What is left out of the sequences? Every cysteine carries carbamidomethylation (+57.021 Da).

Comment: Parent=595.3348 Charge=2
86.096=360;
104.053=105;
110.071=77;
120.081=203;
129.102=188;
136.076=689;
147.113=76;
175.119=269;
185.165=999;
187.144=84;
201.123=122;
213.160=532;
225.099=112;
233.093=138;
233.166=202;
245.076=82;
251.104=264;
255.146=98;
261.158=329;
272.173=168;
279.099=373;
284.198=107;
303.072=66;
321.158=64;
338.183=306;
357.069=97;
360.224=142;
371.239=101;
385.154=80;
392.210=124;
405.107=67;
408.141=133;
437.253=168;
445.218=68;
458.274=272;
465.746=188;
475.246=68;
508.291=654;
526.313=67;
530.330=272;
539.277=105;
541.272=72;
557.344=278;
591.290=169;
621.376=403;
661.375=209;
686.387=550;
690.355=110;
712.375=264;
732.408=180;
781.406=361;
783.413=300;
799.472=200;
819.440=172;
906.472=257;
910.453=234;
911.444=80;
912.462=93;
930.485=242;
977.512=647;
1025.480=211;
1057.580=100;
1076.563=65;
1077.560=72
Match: IVASSAMGLVNK
Confidence in the match: 0.99
PTMs: none
Calculated monoisotopic mass: 1188.6536 Da
Precursor mass error: +1.2 ppm
Bonds covered: 9 of 11
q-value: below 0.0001
Precursor neutral mass: 1188.655 Da
Order taken from the database: I1-V2, G8-L9
Peaks accounted for: Imm-L/I at 86.096; Imm-M at 104.053; y1-H2O at 129.102; y1 at 147.113; a2 at 185.165; b2 at 213.160; y2 at 261.158; b3 at 284.198; y3 at 360.224; y5 at 530.330; y6 at 661.375; y7 at 732.408; y8 at 819.440; y9 at 906.472; y10 at 977.512
Likely also present: MGGGSIEVSVPR, charge 2, m/z 594.81; its peaks: y1 at 175.119; y2 at 272.173; y3 at 371.239; y4 at 458.274; y5 at 557.344; y6 at 686.387; y7 at 799.472

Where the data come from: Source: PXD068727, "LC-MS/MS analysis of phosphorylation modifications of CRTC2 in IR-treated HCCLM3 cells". The sample was obtained from Homo sapiens. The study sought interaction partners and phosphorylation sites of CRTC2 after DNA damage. Experimental condition: strain: HCCLM3; material: cells; treatment: ionizing irradiation; extract: CRTC2 pull-down, tryptic digest. Digestion was done with trypsin. Fragmentation: HCD; instrument: Orbitrap Eclipse.